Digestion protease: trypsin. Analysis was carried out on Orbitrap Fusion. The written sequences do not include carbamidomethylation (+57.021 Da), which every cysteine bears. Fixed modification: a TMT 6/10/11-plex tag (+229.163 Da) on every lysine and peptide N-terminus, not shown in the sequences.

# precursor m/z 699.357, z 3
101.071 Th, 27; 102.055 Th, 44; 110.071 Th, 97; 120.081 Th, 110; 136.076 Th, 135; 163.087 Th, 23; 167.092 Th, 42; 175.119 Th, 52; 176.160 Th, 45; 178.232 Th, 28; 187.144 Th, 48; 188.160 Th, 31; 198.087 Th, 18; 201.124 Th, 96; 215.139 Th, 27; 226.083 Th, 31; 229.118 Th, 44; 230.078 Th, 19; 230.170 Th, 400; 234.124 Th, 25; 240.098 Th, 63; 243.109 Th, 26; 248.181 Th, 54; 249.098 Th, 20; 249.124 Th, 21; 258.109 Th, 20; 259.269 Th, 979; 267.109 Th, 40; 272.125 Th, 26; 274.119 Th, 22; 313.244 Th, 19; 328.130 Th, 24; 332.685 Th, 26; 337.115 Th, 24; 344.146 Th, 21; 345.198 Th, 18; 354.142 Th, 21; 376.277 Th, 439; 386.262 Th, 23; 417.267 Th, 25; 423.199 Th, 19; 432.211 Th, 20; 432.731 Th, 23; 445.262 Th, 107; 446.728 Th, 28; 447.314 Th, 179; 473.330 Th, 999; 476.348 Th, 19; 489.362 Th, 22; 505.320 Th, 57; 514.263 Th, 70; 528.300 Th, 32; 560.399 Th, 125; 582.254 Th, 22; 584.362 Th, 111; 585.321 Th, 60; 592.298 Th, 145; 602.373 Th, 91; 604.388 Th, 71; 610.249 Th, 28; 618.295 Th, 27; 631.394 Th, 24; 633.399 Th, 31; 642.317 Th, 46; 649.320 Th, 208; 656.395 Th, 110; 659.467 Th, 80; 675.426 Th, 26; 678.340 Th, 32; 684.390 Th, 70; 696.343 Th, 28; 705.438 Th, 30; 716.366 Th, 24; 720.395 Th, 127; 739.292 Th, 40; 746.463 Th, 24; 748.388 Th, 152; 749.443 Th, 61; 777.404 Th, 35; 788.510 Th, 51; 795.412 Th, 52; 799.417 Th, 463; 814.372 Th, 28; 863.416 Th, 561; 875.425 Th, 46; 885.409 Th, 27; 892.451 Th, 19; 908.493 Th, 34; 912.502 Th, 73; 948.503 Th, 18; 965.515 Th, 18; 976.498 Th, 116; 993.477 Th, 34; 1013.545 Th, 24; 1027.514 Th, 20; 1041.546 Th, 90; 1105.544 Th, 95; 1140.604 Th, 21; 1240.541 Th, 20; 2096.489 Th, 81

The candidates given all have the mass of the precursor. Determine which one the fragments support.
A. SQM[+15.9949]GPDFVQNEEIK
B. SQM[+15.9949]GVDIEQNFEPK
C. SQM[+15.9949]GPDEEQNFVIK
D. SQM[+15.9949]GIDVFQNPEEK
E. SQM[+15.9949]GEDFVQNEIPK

It's B: SQM[+15.9949]GVDIEQNFEPK.

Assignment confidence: 90%
Annotated peaks:
376.277 y1
473.330 y2
602.373 y3
749.443 y4
445.262 b2
592.298 b3
649.320 b4
748.388 b5
863.416 b6
976.498 b7
1105.544 b8
584.362 y3-H2O
528.300 b3-CH4SO
585.321 b4-CH4SO
684.390 b5-CH4SO
799.417 b6-CH4SO
912.502 b7-CH4SO
1041.546 b8-CH4SO
417.267 a2
720.395 a5
948.503 a7
272.125 internal GVD
101.071 imm(Q)
102.055 imm(E)
120.081 imm(F)
230.170 tag ion